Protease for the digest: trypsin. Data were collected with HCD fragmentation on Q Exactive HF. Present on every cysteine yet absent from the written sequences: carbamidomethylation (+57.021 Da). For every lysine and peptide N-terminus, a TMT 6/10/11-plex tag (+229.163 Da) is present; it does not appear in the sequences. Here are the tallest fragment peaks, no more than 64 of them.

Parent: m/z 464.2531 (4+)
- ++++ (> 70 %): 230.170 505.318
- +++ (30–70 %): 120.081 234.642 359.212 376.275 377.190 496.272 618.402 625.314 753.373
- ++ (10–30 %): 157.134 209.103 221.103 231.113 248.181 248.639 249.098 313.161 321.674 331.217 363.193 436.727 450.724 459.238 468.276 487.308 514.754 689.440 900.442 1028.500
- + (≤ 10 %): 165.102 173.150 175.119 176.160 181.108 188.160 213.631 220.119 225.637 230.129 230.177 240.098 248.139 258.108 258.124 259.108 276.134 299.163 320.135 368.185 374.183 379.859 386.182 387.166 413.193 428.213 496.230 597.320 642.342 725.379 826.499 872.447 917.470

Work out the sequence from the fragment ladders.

The precursor is at m/z 464.2531, its charge is 4+, and its neutral mass is 1852.983 Da.

y ions, from the C-terminus, starting at water plus a proton (19.018):
y1 376.275: +357.257 = K(+229.16)
y2 505.318: +129.043 = E
y3 618.402: +113.084 = L/I
y4 689.440: +71.038 = A
y5 826.499: +137.059 = H
What is left from the last y ion to MH+: 1027.49 = residues left unassigned

The b series goes from the N-terminus, and its starting value is a proton (1.007):
b1 359.212: +358.205 = E with the terminal +229.16
b2 496.272: +137.060 = H
b3 625.314: +129.042 = E
b4 753.373: +128.059 = Q
b5 900.442: +147.069 = F
b6 1028.500: +128.058 = Q

The match is EHEQFQHAIEK (calculated mass 1852.984 Da). The steps do not tell L from I, so the letters chosen there are not shown by the ladders.

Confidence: 99%
Peak annotations: imm(F) = 120.081, internal HA-CO = 181.108, internal HA = 209.103, cleaved tag = 230.170, internal EQ-H2O = 240.098, internal QF-CO = 248.139, b2²⁺ = 248.639, internal EQ = 258.108, internal QF = 276.134, b3²⁺ = 313.161, a1 = 331.217, b1 = 359.212, b4-H2O²⁺ = 368.185, y1 = 376.275, b4²⁺ = 377.190, internal FQH = 413.193, b5²⁺ = 450.724, a2 = 468.276, y2-H2O = 487.308, b2 = 496.272, y2 = 505.318, b6²⁺ = 514.754, a3 = 597.320, y3 = 618.402, b3 = 625.314, y4 = 689.440, a4 = 725.379, b4 = 753.373, y5 = 826.499, a5 = 872.447, b5 = 900.442, b6 = 1028.500